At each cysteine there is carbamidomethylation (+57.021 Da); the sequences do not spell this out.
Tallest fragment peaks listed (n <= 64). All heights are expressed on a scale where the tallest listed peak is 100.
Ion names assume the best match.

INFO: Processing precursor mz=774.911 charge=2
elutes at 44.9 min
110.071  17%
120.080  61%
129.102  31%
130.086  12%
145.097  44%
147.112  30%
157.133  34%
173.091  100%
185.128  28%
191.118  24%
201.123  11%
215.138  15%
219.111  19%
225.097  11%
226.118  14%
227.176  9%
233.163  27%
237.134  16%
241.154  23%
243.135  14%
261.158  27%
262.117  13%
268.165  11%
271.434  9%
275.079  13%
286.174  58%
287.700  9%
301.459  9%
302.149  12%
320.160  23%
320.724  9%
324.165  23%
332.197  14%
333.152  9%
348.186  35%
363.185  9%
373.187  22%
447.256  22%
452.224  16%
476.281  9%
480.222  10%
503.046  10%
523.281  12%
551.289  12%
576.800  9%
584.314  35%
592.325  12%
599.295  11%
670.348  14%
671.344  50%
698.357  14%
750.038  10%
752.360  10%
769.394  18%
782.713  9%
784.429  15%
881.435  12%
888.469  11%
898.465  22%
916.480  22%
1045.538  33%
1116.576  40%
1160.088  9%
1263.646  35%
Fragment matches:
immonium H	110.071
immonium F	120.080
y1-H2O	129.102
y1-NH3	130.086
a2	145.097
y1	147.112
AI-CO internal	157.133
b2	173.091
AI internal	185.128
FA-CO internal	191.118
IS internal	201.123
FA internal	219.111
SH internal	225.097
HV internal	237.134
y2	261.158
FN internal	262.117
b3-H2O	268.165
b3	286.174
SHV internal	324.165
AIF internal	332.197
AFN internal	333.152
y3	348.186
y4	447.256
NISH internal	452.224
FAFN internal	480.222
y5	584.314
y6	671.344
y7	784.429
y8	898.465
y9	1045.538
y10	1116.576
y11	1263.646
Best candidate: TAIFAFNISHVSNK
Estimated probability: 99%
Modified residues: none
Theoretical neutral mass: 1547.8096 Da
Explained intensity: 68%
Cleavages seen: 12 of 13

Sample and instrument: Sample details: run type: standard. Ion dissociation was performed by HCD. The peptides are synthetic standards.